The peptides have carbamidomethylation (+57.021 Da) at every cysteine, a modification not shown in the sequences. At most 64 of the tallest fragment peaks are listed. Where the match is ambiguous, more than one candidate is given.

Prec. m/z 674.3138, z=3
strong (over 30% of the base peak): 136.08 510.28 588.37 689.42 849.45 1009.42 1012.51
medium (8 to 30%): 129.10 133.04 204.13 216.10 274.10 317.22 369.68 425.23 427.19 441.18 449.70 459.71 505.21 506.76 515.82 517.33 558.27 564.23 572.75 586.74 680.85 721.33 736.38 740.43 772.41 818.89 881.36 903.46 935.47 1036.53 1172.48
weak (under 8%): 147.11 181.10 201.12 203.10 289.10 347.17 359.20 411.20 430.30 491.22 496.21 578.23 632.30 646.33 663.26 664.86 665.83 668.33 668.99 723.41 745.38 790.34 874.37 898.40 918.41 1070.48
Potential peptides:
1. TTAHFYCQYCTASLLGK | 99%
Theoretical neutral mass: 2019.9183 Da; Precursor error: +0.6 ppm; Intensity explained: 62%; Backbone bonds with an ion: 14 of 16; Measured neutral mass: 2019.920 Da; Stretches of unproven order: A3-H4
Annotation: y8 849.45; y7 689.42; imm. Y 136.08; b8 1009.42; y9 1012.51; y6 588.37; y2 204.13; b6 721.33; b8++ 505.21; b7 881.36; y5 517.33; imm. C(cam) 133.04; y3 317.22; b9 1172.48; y1-H2O 129.10; b9++ 586.74; b7++ 441.18; b5 558.27; y8++ 425.23; y9++ 506.76; y4 430.30; internal CQ 289.10; b8-H2O++ 496.21; b9-NH3++ 578.23; b4 411.20; y1 147.11; b2 203.10; internal SL 201.12

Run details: Sample conditions: run type: standard. The peptide ions were fragmented by HCD. Origin: chemical peptide synthesis.